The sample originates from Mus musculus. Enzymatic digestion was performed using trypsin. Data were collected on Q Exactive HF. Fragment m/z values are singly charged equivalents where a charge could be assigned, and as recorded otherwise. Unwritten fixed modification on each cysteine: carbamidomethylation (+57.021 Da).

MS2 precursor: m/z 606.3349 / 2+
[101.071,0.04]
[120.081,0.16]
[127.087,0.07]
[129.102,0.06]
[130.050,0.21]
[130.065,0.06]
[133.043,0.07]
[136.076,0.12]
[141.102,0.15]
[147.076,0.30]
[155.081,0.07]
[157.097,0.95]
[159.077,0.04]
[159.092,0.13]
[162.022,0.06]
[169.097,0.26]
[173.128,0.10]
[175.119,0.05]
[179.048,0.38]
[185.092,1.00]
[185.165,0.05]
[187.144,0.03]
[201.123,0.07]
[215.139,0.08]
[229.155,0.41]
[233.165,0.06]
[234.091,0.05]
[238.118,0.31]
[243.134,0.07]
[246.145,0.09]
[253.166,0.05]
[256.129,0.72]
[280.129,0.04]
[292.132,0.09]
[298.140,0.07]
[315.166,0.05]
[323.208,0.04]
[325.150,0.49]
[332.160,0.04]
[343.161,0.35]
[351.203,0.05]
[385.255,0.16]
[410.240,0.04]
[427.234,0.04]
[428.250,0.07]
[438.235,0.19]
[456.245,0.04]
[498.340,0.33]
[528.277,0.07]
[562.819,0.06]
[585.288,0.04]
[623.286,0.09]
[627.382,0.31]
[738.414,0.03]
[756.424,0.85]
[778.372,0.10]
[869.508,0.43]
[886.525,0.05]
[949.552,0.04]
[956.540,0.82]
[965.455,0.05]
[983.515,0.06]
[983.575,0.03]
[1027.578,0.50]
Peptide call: SPASIEELRPL
Conf.: almost certain, 99%
Lower-ranked matches: none found
Modified residues: none | Elemental formula: C53H90N14O18 | Theoretical neutral mass: 1210.6558 Da | Matched intensity: 76% | Cleavages seen: 9 of 10 | Order taken from the database: P10-L11
Explained peaks:
  229.155 y2 +PL
  385.255 y3 +R
  498.340 y4 +L
  627.382 y5 +E
  756.424 y6 +E
  869.508 y7 +I
  956.540 y8 +S
  1027.578 y9 +A
  562.819 y10++ +P
  185.092 b2 +SP
  256.129 b3 +A
  343.161 b4 +S
  456.245 b5 +I
  585.288 b6 +E
  983.515 b9 +ELR
  738.414 y6-H2O
  238.118 b3-H2O
  325.150 b4-H2O
  438.235 b5-H2O
  157.097 a2
  315.166 a4
  428.250 a5
  141.102 internal-PA-CO
  159.077 internal-AS
  169.097 internal-PA
  173.128 internal-SI-CO
  201.123 internal-SI
  215.139 internal-IE-CO
  243.134 internal-IE
  528.277 internal-EELR